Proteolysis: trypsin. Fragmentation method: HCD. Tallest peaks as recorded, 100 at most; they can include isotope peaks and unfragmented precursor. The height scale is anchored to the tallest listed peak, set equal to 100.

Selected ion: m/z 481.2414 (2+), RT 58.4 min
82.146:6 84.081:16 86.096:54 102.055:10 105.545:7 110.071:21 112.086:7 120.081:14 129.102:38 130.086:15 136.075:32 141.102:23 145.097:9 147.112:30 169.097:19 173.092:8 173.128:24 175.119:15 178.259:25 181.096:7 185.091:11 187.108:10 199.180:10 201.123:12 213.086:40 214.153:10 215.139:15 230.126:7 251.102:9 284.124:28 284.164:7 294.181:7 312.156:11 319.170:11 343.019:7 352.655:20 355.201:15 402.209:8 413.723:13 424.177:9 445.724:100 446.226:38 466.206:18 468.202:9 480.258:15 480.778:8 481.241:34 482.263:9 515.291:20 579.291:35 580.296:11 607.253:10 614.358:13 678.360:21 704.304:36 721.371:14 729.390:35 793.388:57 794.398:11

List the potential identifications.
APDVLM(+15.99)GSR
Assignment confidence: confident, 99%
Alternatives: n/a

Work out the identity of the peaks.
immonium L/I at 86.096 | immonium R-NH3 at 112.086 | a2 at 141.102 | b2 at 169.097 | y1 at 175.119 | b3 at 284.124 | internal-PDV at 312.156 | y3 at 319.170 | y4-CH4SO at 402.209 | y8-CH4SO^2 at 413.723 | y8^2 at 445.724 | y8^2+i at 446.226 | y4 at 466.206 | p^2 at 481.241 | y5-CH4SO at 515.291 | y5 at 579.291 | y5+i at 580.296 | y6-CH4SO at 614.358 | y6 at 678.360 | y7-CH4SO at 729.390 | y7 at 793.388 | y7+i at 794.398

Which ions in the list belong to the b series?
b2 and b3.

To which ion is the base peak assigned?
Ion y8^2 is the peak at m/z 445.724: the last 8 residues (PDVLMGSR), charge 2+.

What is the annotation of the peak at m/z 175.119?
m/z 175.119: y1, the last residue (R), charge 1+.

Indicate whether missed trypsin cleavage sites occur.
No, none.